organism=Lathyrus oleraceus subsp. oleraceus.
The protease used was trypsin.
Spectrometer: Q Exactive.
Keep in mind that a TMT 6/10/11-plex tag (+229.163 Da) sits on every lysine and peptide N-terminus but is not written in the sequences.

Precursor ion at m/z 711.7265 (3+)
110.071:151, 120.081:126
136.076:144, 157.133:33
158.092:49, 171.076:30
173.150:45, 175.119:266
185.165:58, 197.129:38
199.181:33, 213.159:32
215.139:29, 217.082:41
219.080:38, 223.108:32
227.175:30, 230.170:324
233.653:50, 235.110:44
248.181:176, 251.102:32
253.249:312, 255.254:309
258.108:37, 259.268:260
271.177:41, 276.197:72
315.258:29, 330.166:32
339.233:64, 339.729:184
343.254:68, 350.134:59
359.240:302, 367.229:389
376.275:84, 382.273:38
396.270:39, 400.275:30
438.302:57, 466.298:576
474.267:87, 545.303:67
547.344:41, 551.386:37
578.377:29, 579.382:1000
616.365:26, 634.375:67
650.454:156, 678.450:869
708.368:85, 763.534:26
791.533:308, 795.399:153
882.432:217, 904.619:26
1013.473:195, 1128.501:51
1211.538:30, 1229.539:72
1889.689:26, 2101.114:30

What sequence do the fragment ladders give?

Neutral precursor mass: 2132.158 Da, from m/z 711.7265 at charge 3+.

From the C-terminus, the y series, with water plus one proton (19.018) as its origin:
y1 175.119: +156.101 = R
y3 359.240: +184.121 = a gap that may be A + L/I (this step gives no order)
y4 474.267: +115.027 = D
y5 545.303: +71.036 = A
y6 708.368: +163.065 = Y
y7 795.399: +87.031 = S
y8 882.432: +87.033 = S
y9 1013.473: +131.041 = M
y10 1128.501: +115.028 = D
y11 1229.539: +101.038 = T
MH+ minus the last y ion: 903.63 = an open gap

Start at 1.007 (a proton) and follow the b series from the N-terminus:
b1 367.229: +366.222 = H with the terminal +229.16
b2 466.298: +99.069 = V
b3 579.382: +113.084 = L/I
b4 678.450: +99.068 = V
b5 791.533: +113.083 = L/I
b6 904.619: +113.086 = L/I

Combined: HVLVLLTDMSSYAD(184.121 Da)R. These steps give only the mass of each gap. Leu and Ile weigh the same, so both are written L.

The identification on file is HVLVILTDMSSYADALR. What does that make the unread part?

The gap of 184.121 is AL, calculated 184.121.
Calculated mass 2132.150 Da; observed 2132.158 Da.

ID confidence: very strong, 99%
Annotated peaks: 175.12 = y1, 359.24 = y3, 474.27 = y4, 545.30 = y5, 708.37 = y6, 795.40 = y7, 882.43 = y8, 1013.47 = y9, 1128.50 = y10, 1229.54 = y11, 367.23 = b1, 466.30 = b2, 233.65 = b2 2+, 579.38 = b3, 678.45 = b4, 339.73 = b4 2+, 791.53 = b5, 396.27 = b5 2+, 904.62 = b6, 158.09 = y1-NH3, 271.18 = y2-NH3, 1211.54 = y11-H2O, 339.23 = a1, 438.30 = a2, 551.39 = a3, 650.45 = a4, 763.53 = a5, 185.17 = int VL-CO, 197.13 = int LT-H2O, 199.18 = int IL-CO, 213.16 = int VL, 215.14 = int LT, 217.08 = int TD, 219.08 = int MS, 223.11 = int SY-CO, 227.18 = int IL, 235.11 = int YA, 251.10 = int SY, 258.11 = int ADA, 330.17 = int LTD, 350.13 = int YAD, 110.07 = imm H, 136.08 = imm Y, 230.17 = tag ion